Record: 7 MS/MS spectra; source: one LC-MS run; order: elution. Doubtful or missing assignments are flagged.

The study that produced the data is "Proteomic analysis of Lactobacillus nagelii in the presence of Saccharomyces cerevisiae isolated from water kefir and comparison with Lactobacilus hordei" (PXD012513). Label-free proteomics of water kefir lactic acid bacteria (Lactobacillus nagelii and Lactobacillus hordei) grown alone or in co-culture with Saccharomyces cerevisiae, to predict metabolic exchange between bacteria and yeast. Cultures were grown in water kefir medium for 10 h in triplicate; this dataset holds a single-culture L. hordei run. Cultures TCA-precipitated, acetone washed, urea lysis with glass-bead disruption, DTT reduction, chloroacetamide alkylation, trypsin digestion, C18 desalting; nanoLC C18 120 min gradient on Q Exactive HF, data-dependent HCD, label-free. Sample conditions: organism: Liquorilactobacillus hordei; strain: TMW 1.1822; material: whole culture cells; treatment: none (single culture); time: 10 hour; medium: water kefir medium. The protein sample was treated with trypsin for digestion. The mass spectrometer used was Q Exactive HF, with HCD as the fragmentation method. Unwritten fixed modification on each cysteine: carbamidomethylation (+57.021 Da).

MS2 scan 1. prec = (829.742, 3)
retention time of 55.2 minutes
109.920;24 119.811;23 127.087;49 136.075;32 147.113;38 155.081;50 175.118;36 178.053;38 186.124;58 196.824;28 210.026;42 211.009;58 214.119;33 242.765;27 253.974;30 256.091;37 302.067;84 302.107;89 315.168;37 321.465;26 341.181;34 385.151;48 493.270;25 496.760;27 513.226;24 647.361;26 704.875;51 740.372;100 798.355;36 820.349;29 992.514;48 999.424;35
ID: unidentified
Observed mass: 2486.204 Da

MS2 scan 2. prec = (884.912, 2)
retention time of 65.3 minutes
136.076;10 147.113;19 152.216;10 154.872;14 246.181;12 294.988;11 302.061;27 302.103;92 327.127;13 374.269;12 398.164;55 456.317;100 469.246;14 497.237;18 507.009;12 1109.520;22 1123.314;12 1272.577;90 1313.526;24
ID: DPNAVYYEQSENALR (good, 90%)
Cleavages seen: 4 of 14; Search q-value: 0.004; Observed mass: 1767.809 Da
Interpreted peaks:
imm Y: 136.076
b3+: 327.127
b4+: 398.164
b5+: 497.237
y9+: 1109.520
y10+: 1272.577

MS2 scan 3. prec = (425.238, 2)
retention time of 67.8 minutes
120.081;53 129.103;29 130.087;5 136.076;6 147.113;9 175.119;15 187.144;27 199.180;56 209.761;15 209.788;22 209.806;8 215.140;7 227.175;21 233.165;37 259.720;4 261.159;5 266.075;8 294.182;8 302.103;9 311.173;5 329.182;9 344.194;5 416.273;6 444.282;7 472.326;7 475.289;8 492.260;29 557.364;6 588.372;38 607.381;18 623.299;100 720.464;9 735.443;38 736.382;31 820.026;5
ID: ILMMSVR (fair, 75%)
Observed mass: 848.461 Da
Interpreted peaks:
y1+: 175.119
a2+: 199.180
b2+: 227.175
y3-NH3+: 344.194
y4+: 492.260
y5+: 623.299
y6+: 736.382

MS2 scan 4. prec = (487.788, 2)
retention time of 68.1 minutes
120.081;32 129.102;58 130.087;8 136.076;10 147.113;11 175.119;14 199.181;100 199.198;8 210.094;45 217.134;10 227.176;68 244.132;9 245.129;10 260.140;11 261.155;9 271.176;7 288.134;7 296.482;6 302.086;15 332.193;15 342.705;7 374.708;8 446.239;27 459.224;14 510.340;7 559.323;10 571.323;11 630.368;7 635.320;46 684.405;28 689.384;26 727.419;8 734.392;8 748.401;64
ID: ILIM[+15.9949]GVANK (good, 85%)
Cleavages seen: 5 of 8; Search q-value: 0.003; Observed mass: 973.561 Da
Interpreted peaks:
y1-H2O+: 129.102
y1-NH3+: 130.087
y1+: 147.113
a2+: 199.181
b2+: 227.176
y2-NH3+: 244.132
y2+: 261.155
y3+: 332.193
y7-CH4SO++: 342.705
y7++: 374.708
y6-CH4SO+: 571.323
y6+: 635.320
y7-CH4SO+: 684.405
y7+: 748.401

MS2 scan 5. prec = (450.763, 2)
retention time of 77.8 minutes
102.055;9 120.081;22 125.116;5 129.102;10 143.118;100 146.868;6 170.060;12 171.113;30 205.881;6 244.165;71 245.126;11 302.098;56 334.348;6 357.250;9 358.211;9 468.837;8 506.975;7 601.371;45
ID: GLEPFLPK (fair, 80%)
Observed mass: 899.511 Da
Interpreted peaks:
imm E: 102.055
imm F: 120.081
y1-H2O+: 129.102
a2+: 143.118
b2+: 171.113
y2+: 244.165
internal PF: 245.126
y3+: 357.250
internal PFL: 358.211
y5+: 601.371

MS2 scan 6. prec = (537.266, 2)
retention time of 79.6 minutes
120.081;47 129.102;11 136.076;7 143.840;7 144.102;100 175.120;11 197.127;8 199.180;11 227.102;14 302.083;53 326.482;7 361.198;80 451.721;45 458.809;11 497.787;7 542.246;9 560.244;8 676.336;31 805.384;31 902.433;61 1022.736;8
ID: unassigned
Observed mass: 1072.517 Da

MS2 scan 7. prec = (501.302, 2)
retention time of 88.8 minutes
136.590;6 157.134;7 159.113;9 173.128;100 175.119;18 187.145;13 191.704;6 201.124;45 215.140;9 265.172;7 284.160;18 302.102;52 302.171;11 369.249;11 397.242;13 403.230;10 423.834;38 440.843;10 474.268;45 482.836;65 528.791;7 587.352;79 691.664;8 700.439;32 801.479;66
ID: unidentified
Observed mass: 1000.589 Da